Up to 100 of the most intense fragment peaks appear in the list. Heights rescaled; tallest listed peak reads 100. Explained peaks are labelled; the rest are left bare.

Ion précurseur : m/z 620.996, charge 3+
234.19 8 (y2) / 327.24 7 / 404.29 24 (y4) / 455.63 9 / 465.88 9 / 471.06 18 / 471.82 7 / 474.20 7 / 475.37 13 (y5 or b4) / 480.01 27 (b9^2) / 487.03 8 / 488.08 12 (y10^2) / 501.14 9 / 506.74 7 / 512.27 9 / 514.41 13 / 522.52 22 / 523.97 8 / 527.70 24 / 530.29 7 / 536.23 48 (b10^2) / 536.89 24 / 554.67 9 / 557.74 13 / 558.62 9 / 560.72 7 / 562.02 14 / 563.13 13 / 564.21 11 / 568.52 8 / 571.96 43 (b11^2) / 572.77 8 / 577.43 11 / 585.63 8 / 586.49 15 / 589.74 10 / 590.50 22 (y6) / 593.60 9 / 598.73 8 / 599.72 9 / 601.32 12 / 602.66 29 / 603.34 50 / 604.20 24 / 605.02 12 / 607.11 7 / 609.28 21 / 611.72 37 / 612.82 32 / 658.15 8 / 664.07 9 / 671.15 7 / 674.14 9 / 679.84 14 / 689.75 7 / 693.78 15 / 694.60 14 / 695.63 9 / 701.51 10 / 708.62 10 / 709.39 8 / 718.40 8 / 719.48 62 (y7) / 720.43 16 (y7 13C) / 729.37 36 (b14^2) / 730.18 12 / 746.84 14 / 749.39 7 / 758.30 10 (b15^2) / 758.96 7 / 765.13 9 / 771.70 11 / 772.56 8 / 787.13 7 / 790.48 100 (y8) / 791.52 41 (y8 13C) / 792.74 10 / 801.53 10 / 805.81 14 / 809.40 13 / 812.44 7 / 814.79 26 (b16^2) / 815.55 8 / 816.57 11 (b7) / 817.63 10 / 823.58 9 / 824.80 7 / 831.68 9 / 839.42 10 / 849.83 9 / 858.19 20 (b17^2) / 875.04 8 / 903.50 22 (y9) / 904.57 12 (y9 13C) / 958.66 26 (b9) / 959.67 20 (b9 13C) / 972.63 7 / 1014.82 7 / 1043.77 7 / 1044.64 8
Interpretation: MNKTELVAAIAEDAGLSK
ID confidence: almost certain, 99%
Monoisotopic mass: 1859.9663 Da | Explained intensity: 39% | Backbone bonds with an ion: 10 of 17 | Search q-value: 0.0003 | From protein: DNA-binding protein HU-beta (SAMN02745229_02834, A0A1M5ZYJ4) | Residues: 1-18 | Species: Butyrivibrio fibrisolvens | Neutral mass: 1859.966 Da | Stretches of unproven order: M1-V7, D13-A14

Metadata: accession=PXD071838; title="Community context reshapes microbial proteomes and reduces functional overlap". The digestion used trypsin. MS2 fragmentation method: CID. Fragment tolerance: 0.5 m/z.